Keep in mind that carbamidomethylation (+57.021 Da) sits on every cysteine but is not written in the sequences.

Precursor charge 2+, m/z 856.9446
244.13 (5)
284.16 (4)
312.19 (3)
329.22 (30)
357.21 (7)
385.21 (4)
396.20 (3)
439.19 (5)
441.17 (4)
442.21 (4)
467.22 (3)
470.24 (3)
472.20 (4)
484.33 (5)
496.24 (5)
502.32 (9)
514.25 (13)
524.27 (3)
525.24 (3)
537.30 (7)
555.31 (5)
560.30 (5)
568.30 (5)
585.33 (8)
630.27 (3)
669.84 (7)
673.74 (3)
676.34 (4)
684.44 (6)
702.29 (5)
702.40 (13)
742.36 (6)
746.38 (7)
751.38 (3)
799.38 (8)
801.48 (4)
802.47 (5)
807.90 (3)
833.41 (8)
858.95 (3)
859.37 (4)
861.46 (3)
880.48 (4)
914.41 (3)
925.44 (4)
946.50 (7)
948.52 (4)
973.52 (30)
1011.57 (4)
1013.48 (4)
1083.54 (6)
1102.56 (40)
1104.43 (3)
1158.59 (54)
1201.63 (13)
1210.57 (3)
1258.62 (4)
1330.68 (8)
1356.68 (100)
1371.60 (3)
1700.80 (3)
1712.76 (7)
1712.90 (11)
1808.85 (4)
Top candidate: VSGLPTPDLSWQLDGK [fairly high, 90%]
Calculated mass: 1711.8781 Da
Mass error: -2.0 ppm
Cleavages seen: 7 of 15
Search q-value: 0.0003
Protein: Palladin (PALLD, Q8WX93)
Residues: 1158-1173
Precursor neutral mass: 1711.875 Da
Fragment ions:
- 560.30: y5
- 746.38: y6
- 833.41: y7
- 946.50: y8
- 1158.59: y10
- 1356.68: y12
- 244.13: b3
- 357.21: b4
- 555.31: b6
- 880.48: b9
- 669.84: y12-H2O²⁺
- 537.30: b6-H2O
- 329.22: a4
- 312.19: internal-LPT
- 524.27: internal-PTPDL

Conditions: Origin (species): Homo sapiens. Protein digestion was performed with trypsin. The peptides were measured on timsTOF Pro. Processing: isotope clusters collapsed and converted to charge 1; other peaks left as measured.